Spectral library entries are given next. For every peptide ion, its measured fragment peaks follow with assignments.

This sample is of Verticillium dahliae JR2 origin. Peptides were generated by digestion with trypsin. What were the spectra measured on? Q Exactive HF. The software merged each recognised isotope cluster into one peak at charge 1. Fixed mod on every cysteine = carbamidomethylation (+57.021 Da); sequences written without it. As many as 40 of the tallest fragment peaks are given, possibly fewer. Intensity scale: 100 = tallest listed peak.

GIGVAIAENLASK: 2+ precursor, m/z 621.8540
86.097 / 31 (imm(L/I)); 120.081 / 13;
129.102 / 85 (y1-H2O); 136.076 / 59;
143.118 / 83 (a2); 147.113 / 16 (y1);
157.097 / 15 (GV internal); 157.134 / 10 (AI-CO internal);
169.134 / 33; 171.113 / 42 (b2);
173.129 / 6; 175.119 / 9;
177.102 / 14; 183.112 / 10;
185.129 / 6 (AI internal); 197.129 / 18;
228.134 / 85 (b3); 234.145 / 14 (y2);
246.182 / 20; 272.172 / 10;
282.181 / 6; 285.156 / 13;
299.171 / 18 (NLA internal); 299.208 / 40 (a4);
305.182 / 11 (y3); 327.202 / 10 (b4);
357.175 / 10 (ENL internal); 370.245 / 17 (a5);
398.239 / 16 (b5); 503.279 / 15;
532.307 / 16 (y5); 612.339 / 8;
661.350 / 16 (y6); 703.397 / 8;
732.388 / 76 (y7); 832.446 / 11;
842.485 / 26; 845.474 / 42 (y8);
916.509 / 100 (y9); 1072.597 / 19 (y11)
How sure: 99%

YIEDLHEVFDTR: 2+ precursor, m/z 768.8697
120.081 / 29 (imm(F)); 129.102 / 33;
136.076 / 28 (imm(Y)); 147.113 / 16;
175.119 / 17 (y1); 207.113 / 9;
214.119 / 9; 226.119 / 13;
235.107 / 13; 243.109 / 17;
244.130 / 14; 246.182 / 9;
249.160 / 46 (a2); 274.119 / 36;
276.167 / 100 (y2); 277.152 / 16 (b2);
292.129 / 21; 314.146 / 20;
358.158 / 12 (IED internal); 363.203 / 25;
387.271 / 9; 393.249 / 11;
521.225 / 13 (b4); 586.320 / 9;
637.331 / 16 (y5); 761.433 / 16;
766.373 / 25 (y6); 832.473 / 31;
900.405 / 9 (b7); 903.433 / 46 (y7);
950.521 / 14; 961.513 / 19;
1016.514 / 15 (y8); 1018.537 / 59;
1049.587 / 13; 1089.573 / 23;
1109.582 / 11; 1131.546 / 15 (y9);
1146.593 / 95; 1260.579 / 47 (y10)
How sure: 99%

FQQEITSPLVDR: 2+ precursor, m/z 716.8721
101.071 / 10 (imm(Q)); 120.081 / 94 (imm(F));
129.103 / 9; 136.076 / 9;
165.102 / 47; 175.119 / 33 (y1);
212.103 / 7; 215.140 / 5 (IT internal);
230.114 / 6 (QE-CO internal); 240.098 / 13 (QE-H2O internal);
242.081 / 7; 257.125 / 5 (QQ internal);
258.108 / 18 (QE internal); 259.108 / 24 (b2-NH3);
274.187 / 25; 276.134 / 68 (b2);
290.146 / 9 (y2); 369.138 / 10;
371.192 / 8 (QEI internal); 387.166 / 7 (b3-NH3);
404.193 / 14 (b3); 516.211 / 5 (b4-NH3);
522.253 / 7; 533.235 / 19 (b4);
570.318 / 16; 570.808 / 10;
588.269 / 6; 599.352 / 39 (y5);
619.310 / 20; 634.340 / 7 (y11-H2O 2+);
686.384 / 38 (y6); 698.357 / 10;
743.405 / 33; 787.432 / 100 (y7);
900.515 / 59 (y8); 1029.558 / 55 (y9);
1140.592 / 20 (y10-NH3); 1157.616 / 73 (y10);
1203.592 / 9; 1268.643 / 8 (y11-NH3)
How sure: 99%